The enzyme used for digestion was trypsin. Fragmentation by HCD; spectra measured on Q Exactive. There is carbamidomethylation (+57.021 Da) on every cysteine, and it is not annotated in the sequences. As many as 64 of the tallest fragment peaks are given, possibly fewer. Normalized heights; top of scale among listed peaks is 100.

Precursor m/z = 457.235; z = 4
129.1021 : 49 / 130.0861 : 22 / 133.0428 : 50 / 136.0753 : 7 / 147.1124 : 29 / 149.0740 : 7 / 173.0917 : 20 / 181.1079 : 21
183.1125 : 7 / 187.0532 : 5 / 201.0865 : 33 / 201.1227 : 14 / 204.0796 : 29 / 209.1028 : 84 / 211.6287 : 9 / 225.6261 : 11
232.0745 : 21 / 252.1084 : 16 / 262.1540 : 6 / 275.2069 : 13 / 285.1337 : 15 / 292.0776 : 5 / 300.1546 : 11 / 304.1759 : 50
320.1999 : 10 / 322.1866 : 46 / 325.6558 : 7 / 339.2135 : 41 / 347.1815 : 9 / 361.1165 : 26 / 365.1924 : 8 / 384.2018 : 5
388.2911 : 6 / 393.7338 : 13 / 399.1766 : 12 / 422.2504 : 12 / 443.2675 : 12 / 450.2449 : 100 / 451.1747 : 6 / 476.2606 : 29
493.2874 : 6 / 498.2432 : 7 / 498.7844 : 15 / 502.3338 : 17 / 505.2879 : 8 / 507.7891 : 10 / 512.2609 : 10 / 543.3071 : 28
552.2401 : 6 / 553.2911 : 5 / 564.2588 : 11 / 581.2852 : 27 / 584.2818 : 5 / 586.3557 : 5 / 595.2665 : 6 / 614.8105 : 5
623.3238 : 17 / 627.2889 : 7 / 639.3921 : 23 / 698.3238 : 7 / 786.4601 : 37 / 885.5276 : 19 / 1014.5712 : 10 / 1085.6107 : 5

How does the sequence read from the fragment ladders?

Precursor m/z 457.235, charge 4+, neutral mass 1824.911 Da.

y ions, from the C-terminus, starting at water plus a proton (19.018):
y1 147.1124: +128.0946 = K
y2 275.2069: +128.0945 = K
y3 388.2911: +113.0842 = L/I
y4 502.3338: +114.0427 = N
y5 639.3921: +137.0583 = H
y6 786.4601: +147.0680 = F
y7 885.5276: +99.0675 = V
y8 1014.5712: +129.0436 = E
y9 1085.6107: +71.0395 = A
Step from the final y ion to the whole peptide (MH+): 740.31 = residues not identified by this step

Series: b; read from: N-terminus; start: a proton (1.007):
b2 209.1028: +208.0955 = a gap consistent with A + H
b3 322.1866: +113.0838 = L/I
b4 450.2449: +128.0583 = Q
b5 581.2852: +131.0403 = M

Given the precursor mass, the b ion at 581.2852 and the y ion at 1085.6107 break bonds that are 160.03 apart: C(+57.02)

That gives {208.0955}LQMCAEVFHNLKK; these steps do not settle the rest. L stands for leucine or isoleucine, which have the same mass.

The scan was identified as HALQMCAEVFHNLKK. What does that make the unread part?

208.0955: HA, 208.096 by calculation
Whole peptide: calculated 1824.913 Da, measured 1824.911.

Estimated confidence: confident
Peak identities: 129.1021 = y1-H2O | 130.0861 = y1-NH3 | 133.0428 = imm C(cam) | 147.1124 = y1 | 173.0917 = internal AE-CO | 181.1079 = a2 | 201.0865 = internal AE | 204.0796 = internal CA-CO | 209.1028 = b2 | 225.6261 = b4++ | 232.0745 = internal CA | 252.1084 = internal HN | 275.2069 = y2 | 285.1337 = internal FH | 292.0776 = internal MC | 300.1546 = internal AEV | 304.1759 = b3-H2O | 320.1999 = y5++ | 322.1866 = b3 | 361.1165 = internal CAE | 365.1924 = internal HNL | 384.2018 = internal VFH | 388.2911 = y3 | 393.7338 = y6++ | 399.1766 = internal FHN | 422.2504 = a4 | 443.2675 = y7++ | 450.2449 = b4 | 493.2874 = internal HNLK | 498.2432 = internal VFHN | 498.7844 = y8-H2O++ | 502.3338 = y4 | 507.7891 = y8++ | 512.2609 = internal FHNL | 543.3071 = y9++ | 553.2911 = a5 | 564.2588 = b5-NH3 | 581.2852 = b5 | 614.8105 = y10-NH3++ | 623.3238 = y10++ | 639.3921 = y5 | 786.4601 = y6 | 885.5276 = y7 | 1014.5712 = y8 | 1085.6107 = y9